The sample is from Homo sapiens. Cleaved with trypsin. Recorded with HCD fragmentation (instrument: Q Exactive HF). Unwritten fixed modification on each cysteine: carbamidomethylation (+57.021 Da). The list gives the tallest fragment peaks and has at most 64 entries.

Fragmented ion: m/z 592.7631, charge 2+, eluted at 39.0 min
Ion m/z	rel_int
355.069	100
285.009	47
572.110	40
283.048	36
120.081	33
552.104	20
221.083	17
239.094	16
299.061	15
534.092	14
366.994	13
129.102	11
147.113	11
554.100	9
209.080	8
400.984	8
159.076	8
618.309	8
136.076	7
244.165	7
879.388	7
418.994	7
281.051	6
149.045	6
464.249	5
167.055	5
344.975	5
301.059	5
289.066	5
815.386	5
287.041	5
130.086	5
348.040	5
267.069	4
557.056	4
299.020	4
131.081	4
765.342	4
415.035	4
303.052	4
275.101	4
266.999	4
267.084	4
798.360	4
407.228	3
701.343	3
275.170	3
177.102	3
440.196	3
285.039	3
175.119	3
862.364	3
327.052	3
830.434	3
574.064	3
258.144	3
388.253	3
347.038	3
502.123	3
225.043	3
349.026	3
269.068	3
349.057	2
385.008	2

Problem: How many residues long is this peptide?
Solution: Residues: 10.

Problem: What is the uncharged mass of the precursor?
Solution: Result 1183.512 Da; calc: (m/z − 1.00728) × 2.

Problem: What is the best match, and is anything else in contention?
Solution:
- TGFNM(+15.99)DDLQK (confidence 0.99)

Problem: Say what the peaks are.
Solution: 120.081 [F immonium], 129.102 [y1-H2O], 130.086 [y1-NH3], 131.081 [a2], 147.113 [y1], 159.076 [b2], 258.144 [y2-NH3], 275.170 [y2], 388.253 [y3], 440.196 [y7²⁺], 618.309 [y5], 701.343 [y6-CH4SO], 765.342 [y6], 815.386 [y7-CH4SO], 862.364 [y7-NH3], 879.388 [y7]

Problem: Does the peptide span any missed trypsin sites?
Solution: No missed sites.

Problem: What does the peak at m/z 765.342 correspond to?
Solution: m/z 765.342 is due to y6, that is, the last 6 residues (MDDLQK), charge 1+.

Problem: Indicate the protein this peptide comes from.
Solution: Protein MON2 homolog (MON2, Q7Z3U7), residues 1289 to 1298.